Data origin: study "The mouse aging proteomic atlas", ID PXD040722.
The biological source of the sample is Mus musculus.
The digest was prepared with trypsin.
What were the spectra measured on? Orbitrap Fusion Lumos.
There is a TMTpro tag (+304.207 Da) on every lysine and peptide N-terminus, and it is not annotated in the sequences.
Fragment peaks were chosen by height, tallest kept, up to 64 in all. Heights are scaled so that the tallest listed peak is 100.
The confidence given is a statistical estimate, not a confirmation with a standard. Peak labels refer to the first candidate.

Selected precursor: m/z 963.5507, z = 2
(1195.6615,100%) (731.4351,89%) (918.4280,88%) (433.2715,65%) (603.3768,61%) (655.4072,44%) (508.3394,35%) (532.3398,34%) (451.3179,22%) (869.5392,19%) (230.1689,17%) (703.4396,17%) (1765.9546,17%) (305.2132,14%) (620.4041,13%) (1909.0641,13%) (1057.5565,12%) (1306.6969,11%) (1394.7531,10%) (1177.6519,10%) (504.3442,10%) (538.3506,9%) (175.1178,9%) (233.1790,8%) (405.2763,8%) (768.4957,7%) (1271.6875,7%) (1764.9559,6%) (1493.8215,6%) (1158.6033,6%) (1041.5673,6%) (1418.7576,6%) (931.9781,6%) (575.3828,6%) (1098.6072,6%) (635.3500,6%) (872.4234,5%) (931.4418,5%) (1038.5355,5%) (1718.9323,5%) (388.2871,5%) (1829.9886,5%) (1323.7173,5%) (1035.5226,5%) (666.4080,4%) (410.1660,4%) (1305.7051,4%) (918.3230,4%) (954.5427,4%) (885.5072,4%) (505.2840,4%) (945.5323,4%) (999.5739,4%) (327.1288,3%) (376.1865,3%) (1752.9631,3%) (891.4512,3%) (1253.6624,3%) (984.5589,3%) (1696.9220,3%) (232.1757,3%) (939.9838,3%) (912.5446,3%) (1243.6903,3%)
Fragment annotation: 451.3179 (y1+ +K), 508.3394 (y2+ +G), 655.4072 (y3+ +F), 768.4957 (y4+ +I), 869.5392 (y5+ +T), 984.5589 (y6+ +D), 1098.6072 (y8+ +GG), 1195.6615 (y9+ +P), 1323.7173 (y10+ +Q), 1394.7531 (y11+ +A), 1493.8215 (y12+ +V), 433.2715 (b1+ +Q), 532.3398 (b2+ +V), 603.3768 (b3+ +A), 731.4351 (b4+ +Q), 885.5072 (b6+ +PG), 1057.5565 (b8+ +GD), 1158.6033 (b9+ +T), 1271.6875 (b10+ +I), 1418.7576 (b11+ +F), 1177.6519 (y9-H2O+), 1305.7051 (y10-H2O+), 1306.6969 (y10-NH3+), 405.2763 (a1+), 504.3442 (a2+), 575.3828 (a3+), 703.4396 (a4+), 1243.6903 (a10+), 954.5427 (prec-H2O++), 327.1288 (int(PGGD)), 305.2132 (intact tag)
Suggested sequence: QVAQPGGDTIFGK
Match probability: 99%
Modified residues: only the fixed ones | Molecular formula: C74[13C]14H142N18[15N]4O25 | Explained intensity: 69% | Protein match: Adenosine 5'-monophosphoramidase HINT1 (Hint1, P70349) | Position in protein: 9-21 | Organism: Mus musculus | Peptide ends: one end was not made by the enzyme